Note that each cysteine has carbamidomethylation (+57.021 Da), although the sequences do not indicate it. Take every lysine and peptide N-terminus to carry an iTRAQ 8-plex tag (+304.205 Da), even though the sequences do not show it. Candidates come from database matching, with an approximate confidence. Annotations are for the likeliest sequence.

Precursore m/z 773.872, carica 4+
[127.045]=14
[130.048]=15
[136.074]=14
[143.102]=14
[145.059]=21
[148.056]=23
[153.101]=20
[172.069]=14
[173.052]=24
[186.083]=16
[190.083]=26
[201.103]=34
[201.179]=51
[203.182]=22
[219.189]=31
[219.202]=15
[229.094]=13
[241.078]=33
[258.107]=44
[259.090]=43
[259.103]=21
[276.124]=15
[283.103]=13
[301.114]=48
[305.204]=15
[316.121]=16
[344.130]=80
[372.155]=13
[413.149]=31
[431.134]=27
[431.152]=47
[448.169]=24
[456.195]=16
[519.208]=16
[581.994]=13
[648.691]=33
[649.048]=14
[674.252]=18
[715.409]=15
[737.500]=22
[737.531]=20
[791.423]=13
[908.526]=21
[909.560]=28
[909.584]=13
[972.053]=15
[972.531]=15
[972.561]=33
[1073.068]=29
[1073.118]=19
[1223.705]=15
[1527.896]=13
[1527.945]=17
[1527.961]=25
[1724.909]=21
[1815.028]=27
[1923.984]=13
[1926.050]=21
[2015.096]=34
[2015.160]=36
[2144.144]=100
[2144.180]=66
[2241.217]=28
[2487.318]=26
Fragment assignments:
m/z 276.124: y2
m/z 448.169: y4
m/z 519.208: y5
m/z 737.500: b1
m/z 909.560: b3
m/z 1527.945: b6
m/z 581.994: b8+++
m/z 1815.028: b9
m/z 972.531: b10++
m/z 648.691: b10+++
m/z 2015.096: b11
m/z 2144.144: b12
m/z 2241.217: b13
m/z 791.423: b14+++
m/z 2487.318: b15
m/z 130.048: y1-H2O
m/z 258.107: y2-H2O
m/z 259.090: y2-NH3
m/z 431.134: y4-NH3
m/z 1926.050: b10-H2O
m/z 301.114: int(N[Deamidated]GQ)
m/z 344.130: int(PMD)
Top hit: KGDKADESAEAEPMDSAN[Deamidated]GQE 0.90
Chemical formula: C106[13C]21H206N33[15N]3O50S
Explained intensity: 42%
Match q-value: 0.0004
Protein: ERBB-3 BINDING PROTEIN 1 (Ahy_A04g019099, A0A445DFB1)
Residues: 371-391
Organism: Arachis hypogaea

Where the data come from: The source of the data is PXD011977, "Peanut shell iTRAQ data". This sample is of Arachis hypogaea origin. The protease used was trypsin. Run on TripleTOF 5600.